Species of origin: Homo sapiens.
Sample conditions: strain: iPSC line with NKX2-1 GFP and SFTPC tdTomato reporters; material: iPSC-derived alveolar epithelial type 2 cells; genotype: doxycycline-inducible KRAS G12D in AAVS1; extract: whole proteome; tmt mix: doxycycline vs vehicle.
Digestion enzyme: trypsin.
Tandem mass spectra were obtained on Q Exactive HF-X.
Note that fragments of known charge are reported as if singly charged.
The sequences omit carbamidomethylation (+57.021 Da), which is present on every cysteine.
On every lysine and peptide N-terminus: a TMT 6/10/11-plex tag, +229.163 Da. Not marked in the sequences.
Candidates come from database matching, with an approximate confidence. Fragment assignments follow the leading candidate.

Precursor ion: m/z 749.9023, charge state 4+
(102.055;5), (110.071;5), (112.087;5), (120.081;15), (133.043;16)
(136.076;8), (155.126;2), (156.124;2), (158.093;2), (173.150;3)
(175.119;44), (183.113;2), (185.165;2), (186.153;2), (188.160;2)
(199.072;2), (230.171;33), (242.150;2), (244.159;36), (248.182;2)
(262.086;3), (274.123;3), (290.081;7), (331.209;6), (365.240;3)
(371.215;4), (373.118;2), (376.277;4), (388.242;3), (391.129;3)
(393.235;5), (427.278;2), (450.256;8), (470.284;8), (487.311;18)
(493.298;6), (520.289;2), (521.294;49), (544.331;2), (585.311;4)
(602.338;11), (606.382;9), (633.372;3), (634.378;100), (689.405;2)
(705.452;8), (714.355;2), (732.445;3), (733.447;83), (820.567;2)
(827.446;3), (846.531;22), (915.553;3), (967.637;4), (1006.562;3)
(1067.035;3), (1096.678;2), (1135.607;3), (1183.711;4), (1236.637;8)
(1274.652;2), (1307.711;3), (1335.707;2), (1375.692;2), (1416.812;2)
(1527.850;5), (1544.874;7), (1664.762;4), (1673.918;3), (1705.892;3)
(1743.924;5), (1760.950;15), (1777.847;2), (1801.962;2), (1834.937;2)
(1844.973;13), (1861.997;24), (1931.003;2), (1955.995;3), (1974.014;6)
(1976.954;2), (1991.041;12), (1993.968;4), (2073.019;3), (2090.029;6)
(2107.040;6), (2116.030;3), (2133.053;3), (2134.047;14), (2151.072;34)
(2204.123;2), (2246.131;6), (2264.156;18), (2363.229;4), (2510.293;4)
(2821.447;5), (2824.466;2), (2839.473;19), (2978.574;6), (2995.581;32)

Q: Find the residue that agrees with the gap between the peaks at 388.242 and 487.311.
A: The peaks are 99.069 apart, matching valine (V) with residue mass 99.068.

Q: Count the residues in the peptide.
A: 22 residues in total.

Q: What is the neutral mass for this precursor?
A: Neutral mass = 4 × (m/z − 1.00728) = 2995.580 Da.

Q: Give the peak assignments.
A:
175.12  y1 +R
388.24  y3 +GR
487.31  y4 +V
244.16  y4(2+)
602.34  y5 +D
1416.81  y10
1544.87  y11 +Q
1673.92  y12 +E
1760.95  y13 +S
1862.00  y14 +T
1991.04  y15 +E
2151.07  y16 +C
2264.16  y17 +I
2363.23  y18 +V
393.24  b1 +Y
450.26  b2 +G
521.29  b3 +A
634.38  b4 +L
733.45  b5 +V
846.53  b6 +I
1006.56  b7 +C
1135.61  b8 +E
2510.29  b18
158.09  y1-17
371.22  y3-17
470.28  y4-17
585.31  y5-17
714.36  y6-17
827.45  y7-17
1527.85  y11-17
1743.92  y13-17
1844.97  y14-17
1974.01  y15-17
2133.05  y16-18
2134.05  y16-17
1067.04  y16-18(2+)
2246.13  y17-18
365.24  a1
493.30  a3
606.38  a4
705.45  a5
242.15  int GAL
262.09  int CE-28
274.12  int IC
290.08  int CE
373.12  int CET-18
391.13  int CET
102.06  immonium E
112.09  immonium R-17
133.04  immonium C(cam)
136.08  immonium Y
230.17  cleaved tag

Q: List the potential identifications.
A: YGALVICETSEQKTNLEDVGRR
Chance of being right: 99%

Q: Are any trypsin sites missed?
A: Missed sites: 2, after K13 and R21.

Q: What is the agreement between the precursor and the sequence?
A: m/z calculated: 749.9023. Resulting error: -0.1 ppm.

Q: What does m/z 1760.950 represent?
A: mz=1760.950; ion=y13; description=the last 13 residues (SEQKTNLEDVGRR), charge 1+